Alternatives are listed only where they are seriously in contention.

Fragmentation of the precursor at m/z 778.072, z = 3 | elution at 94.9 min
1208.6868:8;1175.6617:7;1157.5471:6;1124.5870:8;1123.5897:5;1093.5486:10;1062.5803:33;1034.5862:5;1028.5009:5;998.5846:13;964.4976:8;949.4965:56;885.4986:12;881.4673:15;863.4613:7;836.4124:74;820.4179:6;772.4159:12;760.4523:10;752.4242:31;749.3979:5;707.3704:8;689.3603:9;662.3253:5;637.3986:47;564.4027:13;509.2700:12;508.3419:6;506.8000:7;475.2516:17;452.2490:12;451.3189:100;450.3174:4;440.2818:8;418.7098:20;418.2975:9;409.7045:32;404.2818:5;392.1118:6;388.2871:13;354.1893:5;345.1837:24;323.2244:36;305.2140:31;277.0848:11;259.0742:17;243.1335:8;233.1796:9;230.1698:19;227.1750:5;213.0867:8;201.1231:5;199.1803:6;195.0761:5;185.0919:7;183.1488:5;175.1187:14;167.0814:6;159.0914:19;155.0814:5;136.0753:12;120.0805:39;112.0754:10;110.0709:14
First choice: (+304.21)-M(+15.99)GPTELLIEM(+15.99)EDWK(+304.21)
Posterior probability: 0.99
Competing matches: none
Modified residues: a TMTpro tag on the N-terminus, oxidation on M1, oxidation on M10 and a TMTpro tag on K14
Elemental formula: C91[13C]14H168N18[15N]4O32S2
Theoretical neutral mass: 2331.1988 Da
Cleavages seen: 12 of 13
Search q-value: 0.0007
Species: Homo sapiens
Observed mass: 2331.194 Da
Labelled peaks: 451.3189 -> y1 | 637.3986 -> y2 | 752.4242 -> y3 | 881.4673 -> y4 | 1028.5009 -> y5 | 1157.5471 -> y6 | 452.2490 -> b1 | 509.2700 -> b2 | 707.3704 -> b4 | 836.4124 -> b5 | 949.4965 -> b6 | 1062.5803 -> b7 | 1175.6617 -> b8 | 863.4613 -> y4-H2O | 964.4976 -> y5-CH4SO | 1093.5486 -> y6-CH4SO | 689.3603 -> b4-H2O | 772.4159 -> b5-CH4SO | 885.4986 -> b6-CH4SO | 998.5846 -> b7-CH4SO | 1034.5862 -> a7 | 155.0814 -> int(GP) | 199.1803 -> int(LL-CO) | 227.1750 -> int(LL) | 243.1335 -> int(EL) | 259.0742 -> int(EM(+15.99)-H2O) | 277.0848 -> int(EM(+15.99)) | 392.1118 -> int(M(+15.99)ED) | 159.0914 -> imm W | 305.2140 -> tag ion

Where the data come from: Sample from Homo sapiens. Protein cleavage by trypsin. Instrument: Orbitrap Exploris 480, HCD.